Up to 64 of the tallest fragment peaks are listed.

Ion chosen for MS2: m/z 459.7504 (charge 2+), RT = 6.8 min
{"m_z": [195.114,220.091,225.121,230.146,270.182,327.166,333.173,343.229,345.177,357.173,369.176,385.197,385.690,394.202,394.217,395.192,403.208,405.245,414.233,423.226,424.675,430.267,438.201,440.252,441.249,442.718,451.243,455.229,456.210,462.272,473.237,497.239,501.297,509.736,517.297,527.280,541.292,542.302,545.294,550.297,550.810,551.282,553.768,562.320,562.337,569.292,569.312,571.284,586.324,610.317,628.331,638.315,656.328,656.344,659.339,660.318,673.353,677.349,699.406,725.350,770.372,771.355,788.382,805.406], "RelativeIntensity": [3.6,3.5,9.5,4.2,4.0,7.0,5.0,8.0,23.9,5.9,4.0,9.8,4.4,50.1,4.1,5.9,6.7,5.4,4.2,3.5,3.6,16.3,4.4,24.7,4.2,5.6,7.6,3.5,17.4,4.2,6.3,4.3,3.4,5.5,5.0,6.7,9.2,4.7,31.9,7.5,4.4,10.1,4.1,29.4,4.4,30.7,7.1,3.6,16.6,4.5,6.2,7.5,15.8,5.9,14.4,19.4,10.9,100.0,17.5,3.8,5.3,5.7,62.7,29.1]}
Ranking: {"LQDTKISN": 0.98}
Elemental formula: C38H67N11O15
Intensity explained: 64%
Bond coverage: 5 of 7
Protein: Lamina-associated polypeptide 2, isoforms beta/delta/epsilon/gamma (Tmpo, Q61029)
Species: Mus musculus
Neutral mass: 917.486 Da
Fragment assignments:
y2+ 220.09
b2-NH3+ 225.12
int(DTK-H2O) 327.17
y3+ 333.17
int(DTK) 345.18
b3+ 357.17
y7-H2O++ 394.20
y7++ 403.21
int(TKIS) 430.27
parent-NH3++ 451.24
int(QDTK) 473.24
y5-NH3+ 545.29
y5+ 562.32
b5-NH3+ 569.29
b5+ 586.32
y6-H2O+ 659.34
y6-NH3+ 660.32
y6+ 677.35
b6+ 699.41
y7-NH3+ 788.38
y7+ 805.41

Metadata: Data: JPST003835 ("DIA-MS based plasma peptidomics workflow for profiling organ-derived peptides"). Organism of origin: Mus musculus. Sample conditions: material: muscle; extract: endogenous peptide extract. These are peptides measured without any protease digest. Data were collected on timsTOF HT.